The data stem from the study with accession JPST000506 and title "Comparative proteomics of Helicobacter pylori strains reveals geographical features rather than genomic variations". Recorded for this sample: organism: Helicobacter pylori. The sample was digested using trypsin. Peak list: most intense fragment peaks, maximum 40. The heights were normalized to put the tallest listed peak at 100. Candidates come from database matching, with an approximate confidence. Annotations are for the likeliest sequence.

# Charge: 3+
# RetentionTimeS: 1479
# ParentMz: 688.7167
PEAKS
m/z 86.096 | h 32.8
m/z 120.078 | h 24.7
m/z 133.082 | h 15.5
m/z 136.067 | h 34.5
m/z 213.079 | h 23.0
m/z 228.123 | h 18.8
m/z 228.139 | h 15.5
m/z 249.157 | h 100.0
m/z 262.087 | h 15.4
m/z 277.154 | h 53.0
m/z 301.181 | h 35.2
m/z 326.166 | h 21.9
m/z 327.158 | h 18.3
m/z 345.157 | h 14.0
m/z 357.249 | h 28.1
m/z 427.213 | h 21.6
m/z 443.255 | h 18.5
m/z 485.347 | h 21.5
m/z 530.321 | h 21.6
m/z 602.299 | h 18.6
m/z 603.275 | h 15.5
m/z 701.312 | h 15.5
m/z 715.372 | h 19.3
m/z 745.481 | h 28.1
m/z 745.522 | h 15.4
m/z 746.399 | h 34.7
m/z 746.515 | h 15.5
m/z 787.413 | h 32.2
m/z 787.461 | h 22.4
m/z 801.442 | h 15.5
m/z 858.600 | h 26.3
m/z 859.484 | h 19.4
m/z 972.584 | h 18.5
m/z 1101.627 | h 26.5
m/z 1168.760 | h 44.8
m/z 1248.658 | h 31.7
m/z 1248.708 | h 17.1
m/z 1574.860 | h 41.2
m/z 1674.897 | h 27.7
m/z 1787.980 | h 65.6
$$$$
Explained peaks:
86.096  imm L/I
120.078  imm F
249.157  a2
277.154  b2
301.181  y3
530.321  y5
746.399  y7
787.413  y14²⁺
859.484  y8
972.584  y9
1101.627  y10
1248.708  y11
1674.897  y15
1787.980  y16
Likeliest peptide: YILTPDIFEILSETKPGK
Reliability: 99%
Molecular formula: C97H154N20O29
Mass error: +4.5 ppm
Matched intensity: 47%
Bond coverage: 10 of 17
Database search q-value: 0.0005
Order not shown by the fragments: Y1-I2, P5-I7, S12-E13, T14-K15, P16-K18